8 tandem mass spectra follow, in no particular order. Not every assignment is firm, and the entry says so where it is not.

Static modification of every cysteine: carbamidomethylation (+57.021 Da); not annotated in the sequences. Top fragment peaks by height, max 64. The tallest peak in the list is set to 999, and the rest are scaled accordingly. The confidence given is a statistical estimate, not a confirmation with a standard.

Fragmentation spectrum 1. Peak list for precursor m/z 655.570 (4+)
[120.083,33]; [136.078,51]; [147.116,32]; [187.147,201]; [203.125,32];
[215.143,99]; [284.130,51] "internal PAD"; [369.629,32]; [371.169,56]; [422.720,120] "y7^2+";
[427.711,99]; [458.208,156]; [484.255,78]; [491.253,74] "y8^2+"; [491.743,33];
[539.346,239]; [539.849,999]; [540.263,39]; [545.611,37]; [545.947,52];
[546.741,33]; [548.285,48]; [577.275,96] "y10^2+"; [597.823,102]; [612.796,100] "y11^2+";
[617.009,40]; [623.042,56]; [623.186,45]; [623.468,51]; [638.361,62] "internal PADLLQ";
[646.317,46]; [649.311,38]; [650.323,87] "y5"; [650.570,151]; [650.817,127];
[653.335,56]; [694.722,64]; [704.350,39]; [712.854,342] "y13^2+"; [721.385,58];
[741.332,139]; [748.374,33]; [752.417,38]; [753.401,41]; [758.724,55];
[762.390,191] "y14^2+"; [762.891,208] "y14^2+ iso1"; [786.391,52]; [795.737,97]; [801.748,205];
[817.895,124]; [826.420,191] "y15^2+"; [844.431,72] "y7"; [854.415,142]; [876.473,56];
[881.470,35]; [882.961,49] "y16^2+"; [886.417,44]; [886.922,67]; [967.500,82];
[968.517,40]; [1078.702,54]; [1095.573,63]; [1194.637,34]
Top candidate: [Acetyl]-GSSGQPADLLQVLSAGDHPPHNHSR
Confidence: probable
Lower-ranked matches: none
Share of listed intensity explained: 26%
Bonds covered: 9 of 24
Source protein: Zinc transporter ZIP12 (SLC39A12, Q504Y0)

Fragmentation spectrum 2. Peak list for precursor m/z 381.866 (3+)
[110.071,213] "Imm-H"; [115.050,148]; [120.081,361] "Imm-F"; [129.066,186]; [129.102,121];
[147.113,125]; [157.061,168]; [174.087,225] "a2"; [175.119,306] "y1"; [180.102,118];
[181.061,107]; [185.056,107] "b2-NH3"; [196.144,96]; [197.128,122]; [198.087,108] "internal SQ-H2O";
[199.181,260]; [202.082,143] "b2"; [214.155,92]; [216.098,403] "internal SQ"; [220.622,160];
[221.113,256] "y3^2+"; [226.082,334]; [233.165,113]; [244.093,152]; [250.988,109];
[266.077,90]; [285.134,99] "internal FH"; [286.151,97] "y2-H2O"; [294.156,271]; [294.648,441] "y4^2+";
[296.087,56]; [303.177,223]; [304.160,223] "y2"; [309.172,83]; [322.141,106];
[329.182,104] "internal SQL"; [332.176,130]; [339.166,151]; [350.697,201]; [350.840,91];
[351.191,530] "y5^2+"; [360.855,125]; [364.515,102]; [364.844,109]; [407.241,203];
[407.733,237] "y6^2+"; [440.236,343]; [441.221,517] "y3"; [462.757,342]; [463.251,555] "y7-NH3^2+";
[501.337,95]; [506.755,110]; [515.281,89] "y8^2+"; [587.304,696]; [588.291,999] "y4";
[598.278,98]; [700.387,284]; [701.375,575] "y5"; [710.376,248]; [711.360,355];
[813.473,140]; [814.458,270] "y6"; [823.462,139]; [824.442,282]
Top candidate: NSQLIFHQ[Deamidated]R
Confidence: favoured
Lower-ranked matches: NSQ[Deamidated]LIFHQR - outside chance
Source protein: Zinc finger protein 18 (ZNF18, P17022)

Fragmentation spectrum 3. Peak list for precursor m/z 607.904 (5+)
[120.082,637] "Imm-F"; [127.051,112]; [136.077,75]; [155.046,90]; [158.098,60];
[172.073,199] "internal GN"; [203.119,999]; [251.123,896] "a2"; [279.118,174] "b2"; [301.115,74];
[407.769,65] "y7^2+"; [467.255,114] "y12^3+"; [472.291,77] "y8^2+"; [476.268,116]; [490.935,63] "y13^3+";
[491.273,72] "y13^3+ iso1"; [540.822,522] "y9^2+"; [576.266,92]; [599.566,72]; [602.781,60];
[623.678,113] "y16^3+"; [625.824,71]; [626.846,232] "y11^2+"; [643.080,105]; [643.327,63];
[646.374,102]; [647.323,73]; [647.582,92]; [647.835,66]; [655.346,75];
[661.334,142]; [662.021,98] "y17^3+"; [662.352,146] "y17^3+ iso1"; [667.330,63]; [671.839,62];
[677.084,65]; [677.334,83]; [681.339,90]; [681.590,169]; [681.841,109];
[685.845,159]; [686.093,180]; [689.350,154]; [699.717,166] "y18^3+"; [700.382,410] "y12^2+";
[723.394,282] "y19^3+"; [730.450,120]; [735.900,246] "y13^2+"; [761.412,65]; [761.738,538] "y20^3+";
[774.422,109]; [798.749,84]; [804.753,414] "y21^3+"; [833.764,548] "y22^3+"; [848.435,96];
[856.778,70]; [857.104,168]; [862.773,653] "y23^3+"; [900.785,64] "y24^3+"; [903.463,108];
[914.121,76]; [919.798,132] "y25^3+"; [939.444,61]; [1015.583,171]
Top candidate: FMGNSSEDALDRELAFGDHELVIRGTR
Confidence: secure
Lower-ranked matches: none
Share of listed intensity explained: 59%
Bonds covered: 16 of 26
Source protein: Sodium/hydrogen exchanger 6 (SLC9A6, Q92581)

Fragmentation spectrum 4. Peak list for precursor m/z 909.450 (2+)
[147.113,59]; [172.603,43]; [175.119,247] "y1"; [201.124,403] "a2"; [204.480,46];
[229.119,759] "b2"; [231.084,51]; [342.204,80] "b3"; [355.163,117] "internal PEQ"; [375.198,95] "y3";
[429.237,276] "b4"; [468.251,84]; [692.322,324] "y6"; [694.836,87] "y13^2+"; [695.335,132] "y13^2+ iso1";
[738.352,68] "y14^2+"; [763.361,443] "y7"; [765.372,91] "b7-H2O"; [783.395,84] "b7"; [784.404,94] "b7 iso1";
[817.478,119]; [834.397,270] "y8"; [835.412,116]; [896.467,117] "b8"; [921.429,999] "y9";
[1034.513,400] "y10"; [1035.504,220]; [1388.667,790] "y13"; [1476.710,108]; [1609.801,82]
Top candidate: VEISPEQLSAASTEAER picked at isotope +1
Confidence: probable
Lower-ranked matches: none
Share of listed intensity explained: 86%
Bonds covered: 10 of 16
Source protein: Lys-63-specific deubiquitinase BRCC36 (BRCC3, P46736)

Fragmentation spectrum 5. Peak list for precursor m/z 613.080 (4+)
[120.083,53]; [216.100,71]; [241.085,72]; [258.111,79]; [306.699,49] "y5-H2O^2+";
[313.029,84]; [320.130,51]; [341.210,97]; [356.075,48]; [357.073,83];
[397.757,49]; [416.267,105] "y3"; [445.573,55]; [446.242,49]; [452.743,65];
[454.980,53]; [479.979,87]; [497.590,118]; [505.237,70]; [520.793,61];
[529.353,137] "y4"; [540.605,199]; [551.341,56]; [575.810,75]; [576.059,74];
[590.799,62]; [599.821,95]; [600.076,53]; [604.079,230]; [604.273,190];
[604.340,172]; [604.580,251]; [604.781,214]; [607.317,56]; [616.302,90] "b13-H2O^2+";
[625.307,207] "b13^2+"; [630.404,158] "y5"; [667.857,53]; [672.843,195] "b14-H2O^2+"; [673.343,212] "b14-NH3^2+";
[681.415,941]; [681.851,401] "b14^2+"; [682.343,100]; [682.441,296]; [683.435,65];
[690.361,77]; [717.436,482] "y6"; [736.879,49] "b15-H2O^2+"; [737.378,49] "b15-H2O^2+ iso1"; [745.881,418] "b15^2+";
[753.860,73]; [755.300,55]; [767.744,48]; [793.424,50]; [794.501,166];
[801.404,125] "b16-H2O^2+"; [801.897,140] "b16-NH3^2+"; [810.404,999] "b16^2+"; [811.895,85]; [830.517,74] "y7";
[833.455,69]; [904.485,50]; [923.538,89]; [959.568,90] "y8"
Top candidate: IPNANVSGSHQGSIQELSTIQIR
Confidence: probable
Lower-ranked matches: none
Share of listed intensity explained: 43%
Bonds covered: 8 of 22
Source protein: A-type voltage-gated potassium channel KCND2 (KCND2, Q9NZV8)

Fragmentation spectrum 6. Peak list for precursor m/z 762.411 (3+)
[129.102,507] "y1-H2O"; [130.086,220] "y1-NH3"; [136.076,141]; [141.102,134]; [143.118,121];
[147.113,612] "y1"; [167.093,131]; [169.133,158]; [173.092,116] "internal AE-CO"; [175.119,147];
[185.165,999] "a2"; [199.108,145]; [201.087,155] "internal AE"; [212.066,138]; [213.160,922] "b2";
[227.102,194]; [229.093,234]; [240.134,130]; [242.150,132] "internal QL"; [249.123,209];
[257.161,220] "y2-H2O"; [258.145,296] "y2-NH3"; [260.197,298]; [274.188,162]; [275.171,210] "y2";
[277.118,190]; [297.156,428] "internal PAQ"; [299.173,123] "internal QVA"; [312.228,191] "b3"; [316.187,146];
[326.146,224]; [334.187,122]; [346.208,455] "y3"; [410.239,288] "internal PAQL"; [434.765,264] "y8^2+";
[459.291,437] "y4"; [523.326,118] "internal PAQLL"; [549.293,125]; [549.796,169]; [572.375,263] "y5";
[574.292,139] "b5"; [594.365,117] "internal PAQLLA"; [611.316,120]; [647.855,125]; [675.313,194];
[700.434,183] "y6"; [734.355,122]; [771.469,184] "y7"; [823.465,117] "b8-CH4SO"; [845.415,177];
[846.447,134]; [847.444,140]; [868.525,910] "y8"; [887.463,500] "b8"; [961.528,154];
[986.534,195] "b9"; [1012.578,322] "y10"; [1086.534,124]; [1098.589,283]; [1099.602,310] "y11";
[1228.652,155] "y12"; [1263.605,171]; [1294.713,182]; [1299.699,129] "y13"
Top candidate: VLVM[Oxidation]DKGQVAESGSPAQLLAQK
Confidence: secure
Lower-ranked matches: none
Share of listed intensity explained: 66%
Bonds covered: 16 of 21
Source protein: ATP-binding cassette sub-family C member 6 (ABCC6, O95255)

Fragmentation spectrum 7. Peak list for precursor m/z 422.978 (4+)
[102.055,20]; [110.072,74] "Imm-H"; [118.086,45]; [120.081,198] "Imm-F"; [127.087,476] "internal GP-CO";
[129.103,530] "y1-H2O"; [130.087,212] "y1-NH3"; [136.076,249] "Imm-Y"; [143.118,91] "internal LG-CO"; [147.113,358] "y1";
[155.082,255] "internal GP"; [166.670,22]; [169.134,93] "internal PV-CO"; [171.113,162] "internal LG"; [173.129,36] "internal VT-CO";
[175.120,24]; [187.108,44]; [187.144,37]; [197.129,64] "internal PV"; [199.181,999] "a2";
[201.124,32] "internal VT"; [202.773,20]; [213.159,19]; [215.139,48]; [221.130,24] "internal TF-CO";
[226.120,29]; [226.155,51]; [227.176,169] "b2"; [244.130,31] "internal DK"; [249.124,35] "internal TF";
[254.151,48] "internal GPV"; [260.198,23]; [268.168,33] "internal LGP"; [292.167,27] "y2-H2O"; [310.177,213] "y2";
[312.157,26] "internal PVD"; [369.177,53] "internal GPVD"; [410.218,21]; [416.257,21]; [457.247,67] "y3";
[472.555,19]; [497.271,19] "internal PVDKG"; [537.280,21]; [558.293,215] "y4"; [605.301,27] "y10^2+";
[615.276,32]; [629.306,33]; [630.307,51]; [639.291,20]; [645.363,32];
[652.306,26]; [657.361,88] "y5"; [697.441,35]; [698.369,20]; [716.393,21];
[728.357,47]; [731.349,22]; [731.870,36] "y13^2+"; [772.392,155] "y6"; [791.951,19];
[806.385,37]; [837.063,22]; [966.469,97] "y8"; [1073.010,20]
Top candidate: LLGPVDKGHDVTFYK
Confidence: secure
Lower-ranked matches: none
Share of listed intensity explained: 85%
Bonds covered: 9 of 14
Source protein: V-type immunoglobulin domain-containing suppressor of T-cell activation (VSIR, Q9H7M9)

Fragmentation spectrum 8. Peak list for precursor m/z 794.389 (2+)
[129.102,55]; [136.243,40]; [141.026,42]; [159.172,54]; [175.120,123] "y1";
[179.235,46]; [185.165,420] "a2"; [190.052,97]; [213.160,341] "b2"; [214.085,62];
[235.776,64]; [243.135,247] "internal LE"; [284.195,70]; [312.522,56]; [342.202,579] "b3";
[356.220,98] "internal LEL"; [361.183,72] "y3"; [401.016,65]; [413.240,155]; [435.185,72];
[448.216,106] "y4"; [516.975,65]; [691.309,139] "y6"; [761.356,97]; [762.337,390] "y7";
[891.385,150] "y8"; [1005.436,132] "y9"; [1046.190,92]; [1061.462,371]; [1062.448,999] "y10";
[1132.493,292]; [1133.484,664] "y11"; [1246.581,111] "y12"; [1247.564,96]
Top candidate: VLELAGNEAQN[Deamidated]SGER
Confidence: uncertain
Lower-ranked matches: VLELAGNEAQ[Deamidated]NSGER - uncertain
Source protein: Histone H2A-Bbd type 2/3 (H2AB2, P0C5Z0)

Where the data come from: The sample analysed here came from Homo sapiens. Digestion was done with trypsin. Fragmented by HCD.